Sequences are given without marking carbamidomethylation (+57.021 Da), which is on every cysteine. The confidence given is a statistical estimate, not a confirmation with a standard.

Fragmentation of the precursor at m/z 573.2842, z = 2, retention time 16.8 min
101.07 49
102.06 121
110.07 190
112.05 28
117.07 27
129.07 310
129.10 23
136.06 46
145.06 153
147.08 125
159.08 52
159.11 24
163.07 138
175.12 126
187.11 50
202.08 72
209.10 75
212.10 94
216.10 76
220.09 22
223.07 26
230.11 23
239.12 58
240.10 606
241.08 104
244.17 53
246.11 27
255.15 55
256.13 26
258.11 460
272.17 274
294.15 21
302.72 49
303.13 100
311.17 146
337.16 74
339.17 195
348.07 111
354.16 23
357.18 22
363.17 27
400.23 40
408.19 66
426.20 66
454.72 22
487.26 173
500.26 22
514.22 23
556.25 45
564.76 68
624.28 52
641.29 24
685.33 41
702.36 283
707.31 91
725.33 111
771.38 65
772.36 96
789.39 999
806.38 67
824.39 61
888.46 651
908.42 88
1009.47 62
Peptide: EQVSQSSQPR (99%)
Explained intensity: 63% | Cleavages seen: 7 of 9 | Protein match: Specifically androgen-regulated gene protein (SARG, Q9BW04) | Location: 171-180 | Neutral mass: 1144.554 Da
Peak labels: 175.12 is y(1) | 272.17 is y(2) | 400.23 is y(3) | 487.26 is y(4) | 702.36 is y(6) | 789.39 is y(7) | 888.46 is y(8) | 258.11 is b(2) | 357.18 is b(3) | 255.15 is y(2)-17 | 685.33 is y(6)-17 | 771.38 is y(7)-18 | 772.36 is y(7)-17 | 240.10 is b(2)-18 | 241.08 is b(2)-17 | 339.17 is b(3)-18 | 426.20 is b(4)-18 | 641.29 is b(6)-18 | 102.06 is a(1) | 230.11 is a(2) | 159.11 is internal VS-28 | 187.11 is internal VS | 216.10 is internal SQ | 303.13 is internal SQS | 101.07 is immonium Q

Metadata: Taxon: Homo sapiens. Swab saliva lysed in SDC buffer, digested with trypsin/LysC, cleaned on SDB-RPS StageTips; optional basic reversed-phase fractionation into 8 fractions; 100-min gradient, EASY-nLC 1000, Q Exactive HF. Conditions of this sample: material: saliva; clinical group: healthy. The protease used was trypsin. Which fragmentation method? HCD.